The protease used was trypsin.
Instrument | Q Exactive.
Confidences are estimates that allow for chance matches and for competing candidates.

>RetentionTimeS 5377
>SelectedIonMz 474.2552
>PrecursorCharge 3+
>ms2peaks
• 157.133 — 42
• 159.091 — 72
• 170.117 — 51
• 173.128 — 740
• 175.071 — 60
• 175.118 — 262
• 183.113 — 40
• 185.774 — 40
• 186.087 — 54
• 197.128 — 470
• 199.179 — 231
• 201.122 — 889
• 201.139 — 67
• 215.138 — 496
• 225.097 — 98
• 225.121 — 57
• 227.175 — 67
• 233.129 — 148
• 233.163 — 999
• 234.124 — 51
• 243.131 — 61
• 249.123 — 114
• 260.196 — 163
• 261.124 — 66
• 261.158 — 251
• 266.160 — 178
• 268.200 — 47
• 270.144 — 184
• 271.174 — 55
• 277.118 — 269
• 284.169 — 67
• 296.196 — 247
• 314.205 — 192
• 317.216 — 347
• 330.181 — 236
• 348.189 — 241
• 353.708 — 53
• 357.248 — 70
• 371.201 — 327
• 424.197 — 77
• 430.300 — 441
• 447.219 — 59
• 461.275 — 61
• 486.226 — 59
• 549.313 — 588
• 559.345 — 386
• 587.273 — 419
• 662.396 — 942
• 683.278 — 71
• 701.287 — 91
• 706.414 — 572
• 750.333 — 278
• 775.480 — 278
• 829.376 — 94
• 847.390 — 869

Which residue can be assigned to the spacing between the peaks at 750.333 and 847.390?
With a residue mass of 97.053, proline (P) matches the gap of 97.057.

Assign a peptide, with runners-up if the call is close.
{"FLSLLPYTDSHK": "99%"}

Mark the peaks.
| m/z | ion |
|---|---|
| 284.169 | y_2 |
| 371.201 | y_3 |
| 486.226 | y_4 |
| 587.273 | y_5 |
| 750.333 | y_6 |
| 847.390 | y_7 |
| 424.197 | y_7++ |
| 261.158 | b_2 |
| 348.189 | b_3 |
| 461.275 | b_4 |
| 266.160 | y_2-H2O |
| 829.376 | y_7-H2O |
| 330.181 | b_3-H2O |
| 233.163 | a_2 |
| 296.196 | internal-LSL-H2O |
| 314.205 | internal-LSL |
| 701.287 | internal-PYTDSH |